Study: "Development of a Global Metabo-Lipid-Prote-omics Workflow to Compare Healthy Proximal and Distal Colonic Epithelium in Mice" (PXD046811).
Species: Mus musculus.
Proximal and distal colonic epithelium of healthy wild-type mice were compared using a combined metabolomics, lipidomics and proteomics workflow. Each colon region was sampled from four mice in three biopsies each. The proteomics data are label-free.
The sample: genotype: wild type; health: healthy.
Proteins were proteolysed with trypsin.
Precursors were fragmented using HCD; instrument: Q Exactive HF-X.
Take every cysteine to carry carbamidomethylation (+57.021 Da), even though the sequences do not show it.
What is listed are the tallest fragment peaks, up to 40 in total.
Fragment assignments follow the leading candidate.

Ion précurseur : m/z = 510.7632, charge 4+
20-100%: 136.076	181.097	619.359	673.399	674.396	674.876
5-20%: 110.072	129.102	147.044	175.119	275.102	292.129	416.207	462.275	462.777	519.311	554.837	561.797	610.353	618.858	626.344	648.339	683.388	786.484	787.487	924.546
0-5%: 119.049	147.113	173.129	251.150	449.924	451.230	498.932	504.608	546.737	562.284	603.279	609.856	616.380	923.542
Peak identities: 147.113: y1 +K, 561.797: y9++, 416.207: b3 +CRV, 626.344: b5 +PI, 129.102: y1-H2O, 136.076: Y immonium
Candidates, best first: {"CRVPIYEPLEMDKVYK": 0.90}
Modifications: only the fixed ones | Cleavages seen: 4 of 15 | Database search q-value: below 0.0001 | From protein: 5'-nucleotidase (Nt5e, Q61503) | Residues: 481-496 | Protein's organism: Mus musculus | Measured neutral mass: 2039.024 Da | Order taken from the database: C1-V3, P4-I5, Y6-E7, P8-Y15
Looks chimeric with: YQEALHLGSQLLR (3+), giving 175.119: y1, 292.129: b2, 616.380: y5, 673.399: y6, 786.484: y7, 923.542: y8